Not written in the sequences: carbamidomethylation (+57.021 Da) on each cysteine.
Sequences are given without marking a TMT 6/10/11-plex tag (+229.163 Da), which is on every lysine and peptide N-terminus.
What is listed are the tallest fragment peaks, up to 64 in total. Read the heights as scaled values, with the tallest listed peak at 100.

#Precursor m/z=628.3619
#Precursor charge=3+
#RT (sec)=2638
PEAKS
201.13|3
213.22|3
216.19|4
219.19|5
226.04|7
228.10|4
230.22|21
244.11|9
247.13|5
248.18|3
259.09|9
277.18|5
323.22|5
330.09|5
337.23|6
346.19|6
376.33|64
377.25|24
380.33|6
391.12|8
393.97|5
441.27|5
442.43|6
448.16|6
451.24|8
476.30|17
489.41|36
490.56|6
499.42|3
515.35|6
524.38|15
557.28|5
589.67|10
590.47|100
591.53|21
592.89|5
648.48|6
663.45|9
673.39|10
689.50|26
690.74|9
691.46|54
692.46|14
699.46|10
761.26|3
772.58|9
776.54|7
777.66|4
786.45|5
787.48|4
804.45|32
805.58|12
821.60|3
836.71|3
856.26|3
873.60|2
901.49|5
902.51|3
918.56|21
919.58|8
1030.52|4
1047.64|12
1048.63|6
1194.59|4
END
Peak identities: 376.33 y1, 489.41 y2, 590.47 y3, 689.50 y4, 476.30 b2, 691.46 b4, 804.45 b5, 918.56 b6, 1047.64 b7, 524.38 b7++, 1194.59 b8, 673.39 b4-H2O, 786.45 b5-H2O, 515.35 b7-H2O++, 663.45 a4, 776.54 a5, 490.56 y2 isotope, 591.53 y3 isotope, 692.46 b4 isotope, 805.58 b5 isotope, 919.58 b6 isotope, 1048.63 b7 isotope
Match: FVNTLNEM[Oxidation]VTIK
P(correct): 0.99
Formula: C79[13C]8H145N17[15N]2O24S
Backbone bonds with an ion: 9 of 11
Precursor neutral mass: 1882.064 Da

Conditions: The sample originates from Mus musculus. The sample was digested using trypsin. Spectrometer: Orbitrap Eclipse. MS2 resolution: low (0.5 m/z tolerance).